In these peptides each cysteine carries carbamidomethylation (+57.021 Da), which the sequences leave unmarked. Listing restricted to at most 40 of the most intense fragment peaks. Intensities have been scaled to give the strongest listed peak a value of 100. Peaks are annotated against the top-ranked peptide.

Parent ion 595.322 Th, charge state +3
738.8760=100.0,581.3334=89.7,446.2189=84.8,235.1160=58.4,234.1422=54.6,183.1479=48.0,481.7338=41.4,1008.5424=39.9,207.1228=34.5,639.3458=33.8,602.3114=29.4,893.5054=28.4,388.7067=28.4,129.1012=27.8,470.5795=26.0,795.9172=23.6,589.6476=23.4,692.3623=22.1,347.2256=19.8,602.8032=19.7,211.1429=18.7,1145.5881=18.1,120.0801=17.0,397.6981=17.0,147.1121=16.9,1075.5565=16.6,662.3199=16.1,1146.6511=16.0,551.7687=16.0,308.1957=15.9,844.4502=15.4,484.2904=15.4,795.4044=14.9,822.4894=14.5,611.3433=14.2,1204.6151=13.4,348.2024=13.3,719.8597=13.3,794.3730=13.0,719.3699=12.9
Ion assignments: 147.1121 y1 +K; 234.1422 y2 +S; 347.2256 y3 +I; 484.2904 y4 +H; 581.3334 y5 +P; 822.4894 y7 +LQ; 893.5054 y8 +A; 1008.5424 y9 +D; 1145.5881 y10 +H; 738.8760 y13++ +PYA; 308.1957 b3 +PPL; 639.3458 b6 +PYA; 388.7067 b7++ +H; 446.2189 b8++ +D; 481.7338 b9++ +A; 1075.5565 b10 +L; 602.3114 b11++ +Q; 719.3699 b13++ +PH; 129.1012 y1-H2O; 692.3623 y6-NH3; 589.6476 prec-NH3+++; 183.1479 int(PL-CO); 207.1228 int(PH-CO); 211.1429 int(PL); 235.1160 int(PH); 348.2024 int(PHI)
What it could be:
1. PPLPYAHDALQPHISK - 99%
Formula: C83H126N22O22
Monoisotopic mass: 1782.9417 Da
Backbone bonds with an ion: 11 of 15
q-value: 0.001
Measured neutral mass: 1782.944 Da
Termini: one end was not made by the enzyme
Residues the ladder does not order: P1-L3, P4-A6

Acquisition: For digestion, trypsin was used. Data were collected with HCD fragmentation on Orbitrap Exploris 480.